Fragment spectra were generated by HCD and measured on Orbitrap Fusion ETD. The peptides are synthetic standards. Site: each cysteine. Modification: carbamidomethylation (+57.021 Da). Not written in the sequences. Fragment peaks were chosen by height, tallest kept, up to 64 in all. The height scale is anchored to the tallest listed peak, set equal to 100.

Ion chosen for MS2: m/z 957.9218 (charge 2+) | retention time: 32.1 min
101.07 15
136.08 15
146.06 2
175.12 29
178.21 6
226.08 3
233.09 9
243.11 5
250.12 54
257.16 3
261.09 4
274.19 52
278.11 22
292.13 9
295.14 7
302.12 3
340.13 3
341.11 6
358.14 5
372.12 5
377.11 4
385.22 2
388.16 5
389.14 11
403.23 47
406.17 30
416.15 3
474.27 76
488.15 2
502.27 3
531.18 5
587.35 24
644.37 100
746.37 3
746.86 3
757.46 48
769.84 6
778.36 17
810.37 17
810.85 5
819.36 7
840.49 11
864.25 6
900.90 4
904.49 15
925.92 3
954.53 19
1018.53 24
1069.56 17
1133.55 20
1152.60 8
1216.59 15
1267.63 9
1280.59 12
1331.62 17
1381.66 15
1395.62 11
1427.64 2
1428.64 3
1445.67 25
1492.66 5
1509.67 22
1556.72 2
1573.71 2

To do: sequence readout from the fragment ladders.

Neutral precursor mass: 1913.829 Da, from m/z 957.9218 at charge 2+.

Start at 19.018 (water plus a proton) and follow the y series from the C-terminus:
y1 175.12: +156.10 = R
y2 274.19: +99.07 = V
y3 403.23: +129.04 = E
y4 474.27: +71.04 = A
y5 587.35: +113.08 = L/I
y6 644.37: +57.02 = G
y7 757.46: +113.09 = L/I
y8 904.49: +147.03 = M(+15.99)
y9 1018.53: +114.04 = N
y10 1133.55: +115.02 = D
y11 1280.59: +147.04 = M(+15.99)
y12 1395.62: +115.03 = D
y13 1509.67: +114.05 = N
End of the y ladder to MH+: 405.17 = a gap (residues unknown)

b-ion series, N-terminus onward, starting at 1.007 (a proton):
b2 278.11: +277.10 = a gap that may be N + Y (this step gives no order)
b3 406.17: +128.06 = Q

These singly charged ions give only part of the sequence: {277.10}QNDM[+15.9949]DNM[+15.9949]LGLAEVR. Any L could be I.

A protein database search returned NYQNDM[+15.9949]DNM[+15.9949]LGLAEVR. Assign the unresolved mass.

NY weighs 277.106, for the gap of 277.10.
Its calculated mass is 1913.825 Da, and the precursor gives 1913.829.

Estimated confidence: firm, 99%
Fragment ions:
y6	644.37
y4	474.27
a2	250.12
y2	274.19
y7	757.46
y3	403.23
b3	406.17
y1	175.12
y13-CH4SO	1445.67
y9	1018.53
y5	587.35
y13	1509.67
b2	278.11
y10	1133.55
y9-CH4SO	954.53
y12-CH4SO	1331.62
y14-H2O++	810.37
y10-CH4SO	1069.56
immonium Q	101.07
immonium Y	136.08
y11-CH4SO	1216.59
y8	904.49
y11	1280.59
b3-NH3	389.14
y8-CH4SO	840.49
y12	1395.62
YQ internal	292.13
y14++	819.36
b3-H2O	388.16
QN internal	243.11
y14-NH3++	810.85
QND internal	358.14
b2-NH3	261.09
y15++	900.90
NDM[+15.9949] internal	377.11
y2-NH3	257.16
p-CH4SO++	925.92
y14-CH4SO	1573.71
y3-H2O	385.22